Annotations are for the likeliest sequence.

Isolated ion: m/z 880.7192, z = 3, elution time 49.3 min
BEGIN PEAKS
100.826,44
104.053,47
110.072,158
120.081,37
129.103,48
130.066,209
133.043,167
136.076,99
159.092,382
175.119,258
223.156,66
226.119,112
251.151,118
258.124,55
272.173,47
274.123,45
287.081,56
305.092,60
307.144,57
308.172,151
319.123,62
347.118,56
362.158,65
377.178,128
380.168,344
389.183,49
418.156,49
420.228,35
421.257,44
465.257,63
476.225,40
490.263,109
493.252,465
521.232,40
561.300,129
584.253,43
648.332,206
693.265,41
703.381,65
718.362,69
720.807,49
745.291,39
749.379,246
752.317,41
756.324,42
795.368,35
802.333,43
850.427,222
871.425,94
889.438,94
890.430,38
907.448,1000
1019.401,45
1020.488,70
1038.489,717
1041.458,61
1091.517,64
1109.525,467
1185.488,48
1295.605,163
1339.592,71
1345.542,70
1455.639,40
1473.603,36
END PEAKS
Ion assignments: 175.119: y1, 377.178: y3, 490.263: y4, 561.300: y5, 648.332: y6, 749.379: y7, 850.427: y8, 907.448: y9, 1038.489: y10, 1109.525: y11, 1295.605: y12, 1455.639: y13, 380.168: b3, 493.252: b4, 718.362: b6, 1041.458: b8, 521.232: b8++, 1345.542: b11, 889.438: y9-H2O, 890.430: y9-NH3, 1091.517: y11-H2O, 362.158: b3-H2O, 476.225: b4-NH3, 584.253: b10-H2O++, 465.257: a4, 223.156: int. HI-CO, 226.119: int. PQ, 251.151: int. HI, 258.124: int. WA, 287.081: int. C(cam)GS-H2O, 305.092: int. C(cam)GS, 319.123: int. C(cam)W-CO, 347.118: int. C(cam)W, 389.183: int. PQY, 418.156: int. C(cam)WA, 693.265: int. PQYC(cam)GS, 104.053: imm M, 110.072: imm H, 133.043: imm C(cam), 136.076: imm Y, 159.092: imm W
Hits:
1) NQHIPQYC(cam)GSC(cam)WAMGTTSALSDR (99%)
Elemental formula: C109H166N34O37S3
Monoisotopic mass: 2639.1315 Da
Error: +1.6 ppm
Bond coverage: 16 of 22
Protein: cathepsin X (LOC116298646, A0A6P8I3A7)
Location: 76-98
Measured neutral mass: 2639.136 Da
Order not shown by the fragments: N1-H3, P5-Q6, Y7-C8, G9-S10, S21-D22

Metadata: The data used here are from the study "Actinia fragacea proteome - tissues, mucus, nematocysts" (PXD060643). Organism(s): Actinia fragacea. Sample conditions: extract: SDT buffer protein extract, trypsin digest. The digestion used trypsin. Tandem mass spectra were obtained on Q Exactive HF by means of HCD fragmentation.